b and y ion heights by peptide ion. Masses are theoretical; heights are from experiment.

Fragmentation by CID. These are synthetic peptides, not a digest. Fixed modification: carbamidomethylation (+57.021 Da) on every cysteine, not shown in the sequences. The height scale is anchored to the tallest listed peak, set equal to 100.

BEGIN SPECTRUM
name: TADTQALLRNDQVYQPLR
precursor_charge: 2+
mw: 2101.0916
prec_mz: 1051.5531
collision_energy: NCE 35
peak | mass | Relative | assignment
1 | 385.2558 | 5 | y3
2 | 389.1667 | 1 | b4
3 | 485.7694 | 1 | b9^2
4 | 513.3143 | 1 | y4
5 | 517.2253 | 1 | b5
6 | 566.7909 | 1 | y9^2
7 | 588.2624 | 1 | b6
8 | 600.3044 | 1 | b11^2
9 | 644.8415 | 1 | y10^2
10 | 676.3777 | 4 | y5
11 | 701.3464 | 1 | b7
12 | 701.3835 | 1 | y11^2
13 | 713.8679 | 1 | b13^2
14 | 757.9255 | 2 | y12^2
15 | 775.4461 | 2 | y6
16 | 793.4441 | 2 | y13^2
17 | 795.3995 | 1 | b14^2
18 | 814.4305 | 1 | b8
19 | 857.4734 | 3 | y14^2
20 | 859.4288 | 1 | b15^2
21 | 903.5047 | 57 | y7
22 | 907.9552 | 100 | b16^2
23 | 907.9972 | 100 | y15^2
24 | 964.4973 | 1 | b17^2
25 | 965.5107 | 6 | y16^2
26 | 970.5316 | 4 | b9
27 | 1018.5316 | 6 | y8
28 | 1084.5746 | 2 | b10
29 | 1132.5746 | 9 | y9
30 | 1199.6014 | 48 | b11
31 | 1288.6757 | 1 | y10
32 | 1327.6600 | 2 | b12
33 | 1401.7598 | 1 | y11
34 | 1426.7285 | 3 | b13
35 | 1589.7919 | 3 | b14
36 | 1717.8503 | 7 | b15
37 | 1814.9032 | 1 | b16
38 | 1814.9872 | 1 | y15
39 | 1927.9872 | 2 | b17
END SPECTRUM

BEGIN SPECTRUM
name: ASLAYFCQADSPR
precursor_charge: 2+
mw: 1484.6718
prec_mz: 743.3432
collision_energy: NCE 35
peak | mass | Relative | assignment
1 | 272.1605 | 33 | b3
2 | 272.1717 | 33 | y2
3 | 337.1668 | 1 | y6^2
4 | 343.1976 | 14 | b4
5 | 359.2037 | 43 | y3
6 | 417.1822 | 13 | y7^2
7 | 474.2307 | 24 | y4
8 | 490.7164 | 4 | y8^2
9 | 506.2609 | 15 | b5
10 | 545.2678 | 25 | y5
11 | 572.2480 | 9 | y9^2
12 | 607.7666 | 9 | y10^2
13 | 653.3293 | 14 | b6
14 | 664.3086 | 22 | y11^2
15 | 673.3264 | 23 | y6
16 | 707.8246 | 2 | y12^2
17 | 813.3600 | 7 | b7
18 | 833.3571 | 69 | y7
19 | 941.4186 | 10 | b8
20 | 980.4254 | 100 | y8
21 | 1012.4557 | 14 | b9
22 | 1127.4827 | 40 | b10
23 | 1143.4888 | 63 | y9
24 | 1214.5146 | 39 | b11
25 | 1214.5259 | 39 | y10
26 | 1311.5674 | 1 | b12
27 | 1327.6100 | 1 | y11
END SPECTRUM

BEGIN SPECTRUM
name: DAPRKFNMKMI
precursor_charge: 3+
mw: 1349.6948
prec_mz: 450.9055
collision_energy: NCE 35
peak | mass | Relative | assignment
1 | 132.1019 | 6 | y1
2 | 187.0713 | 13 | b2
3 | 196.1223 | 1 | y3^2
4 | 263.1424 | 8 | y2
5 | 284.1241 | 1 | b3
6 | 358.1979 | 15 | b6^2
7 | 391.2374 | 11 | y3
8 | 392.1982 | 5 | y6^2
9 | 440.2252 | 6 | b4
10 | 456.2457 | 1 | y7^2
11 | 480.7396 | 3 | b8^2
12 | 522.2778 | 6 | y4
13 | 534.2963 | 8 | y8^2
14 | 544.7871 | 47 | b9^2
15 | 568.3202 | 9 | b5
16 | 582.8226 | 100 | y9^2
17 | 610.3074 | 90 | b10^2
18 | 618.3412 | 11 | y10^2
19 | 636.3207 | 12 | y5
20 | 715.3886 | 4 | b6
21 | 783.3892 | 2 | y6
22 | 829.4315 | 1 | b7
23 | 911.4841 | 1 | y7
24 | 960.4720 | 2 | b8
25 | 1088.5670 | 1 | b9
END SPECTRUM